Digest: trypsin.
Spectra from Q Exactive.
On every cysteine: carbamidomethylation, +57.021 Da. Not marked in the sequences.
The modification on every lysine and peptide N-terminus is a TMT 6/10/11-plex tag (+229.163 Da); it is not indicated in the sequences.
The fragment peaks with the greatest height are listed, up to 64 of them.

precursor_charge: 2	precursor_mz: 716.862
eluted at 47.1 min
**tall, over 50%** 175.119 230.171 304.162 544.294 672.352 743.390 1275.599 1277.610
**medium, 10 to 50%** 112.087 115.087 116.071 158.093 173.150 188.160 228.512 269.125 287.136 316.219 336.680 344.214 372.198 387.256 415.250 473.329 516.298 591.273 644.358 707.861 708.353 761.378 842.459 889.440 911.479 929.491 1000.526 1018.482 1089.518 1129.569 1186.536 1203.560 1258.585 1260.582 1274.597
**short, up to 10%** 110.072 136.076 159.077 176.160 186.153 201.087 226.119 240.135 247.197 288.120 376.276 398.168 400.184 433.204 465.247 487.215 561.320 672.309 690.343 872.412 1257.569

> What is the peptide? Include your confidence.
1. NAEQAVSAEER, probability 99%

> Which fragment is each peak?
y(1) 175.119 | y(2) 304.162 | y(3) 433.204 | y(5) 591.273 | y(6) 690.343 | y(7) 761.378 | y(8) 889.440 | y(9) 1018.482 | y(10) 1089.518 | b(1) 344.214 | b(2) 415.250 | b(3) 544.294 | b(4) 672.352 | b(5) 743.390 | b(6) 842.459 | b(7) 929.491 | b(8) 1000.526 | b(9) 1129.569 | y(1)-NH3 158.093 | y(2)-NH3 287.136 | y(4)-NH3 487.215 | y(8)-NH3 872.412 | b(7)-H2O 911.479 | a(1) 316.219 | a(2) 387.256 | a(3) 516.298 | a(4) 644.358 | precursor-H2O^2 707.861 | precursor-NH3^2 708.353 | internal-SA 159.077 | internal-AE 201.087 | internal-SAE 288.120 | internal-AEQA 400.184 | imm R-NH3 112.087 | whole tag 230.171

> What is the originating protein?
Nucleolar complex-associated protein 3 (NOC3, Q07896), residues 389 to 399.

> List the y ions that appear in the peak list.
y1, y2, y3, y5, y6, y7, y8, y9 and y10.